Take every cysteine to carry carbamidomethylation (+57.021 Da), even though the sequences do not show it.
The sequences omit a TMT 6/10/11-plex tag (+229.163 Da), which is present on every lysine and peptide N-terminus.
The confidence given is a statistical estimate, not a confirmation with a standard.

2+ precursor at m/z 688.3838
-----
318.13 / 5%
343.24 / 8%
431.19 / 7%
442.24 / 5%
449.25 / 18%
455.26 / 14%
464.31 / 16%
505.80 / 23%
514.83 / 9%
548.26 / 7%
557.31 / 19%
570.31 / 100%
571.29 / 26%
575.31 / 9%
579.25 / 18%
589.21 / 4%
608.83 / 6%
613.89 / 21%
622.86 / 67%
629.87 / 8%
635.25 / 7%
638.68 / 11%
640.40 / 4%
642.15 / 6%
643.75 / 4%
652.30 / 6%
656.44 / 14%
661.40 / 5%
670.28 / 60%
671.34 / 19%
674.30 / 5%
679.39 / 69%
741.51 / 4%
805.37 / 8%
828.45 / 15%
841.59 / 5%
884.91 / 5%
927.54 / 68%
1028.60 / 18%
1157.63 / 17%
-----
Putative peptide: VNQIGSVTESL, probability 50% or VNQIGSVTESI, probability 50%
The sequence fits with Ile and with Leu.
Neutral mass: 1374.753 Da
Annotated peaks (best match): 449.25 is y4 | 548.26 is y5 | 635.25 is y6 | 805.37 is y8 | 571.29 is b3 | 741.51 is b5 | 828.45 is b6 | 927.54 is b7 | 1028.60 is b8 | 1157.63 is b9 | 431.19 is y4-18 | 674.30 is y7-18 | 656.44 is a4 | 679.39 is precursor-18^2

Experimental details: Sample source (organism): Rattus norvegicus. Sample conditions: strain: Han Wistar (RjHan:WI); time: 12 weeks on diet; diet: CDAA and CSAA animals mixed in one TMT plex. Enzyme used for proteolysis: trypsin. The instrument was Orbitrap Fusion Lumos, and the fragmentation method was CID. Fragment tolerance: 0.5 m/z.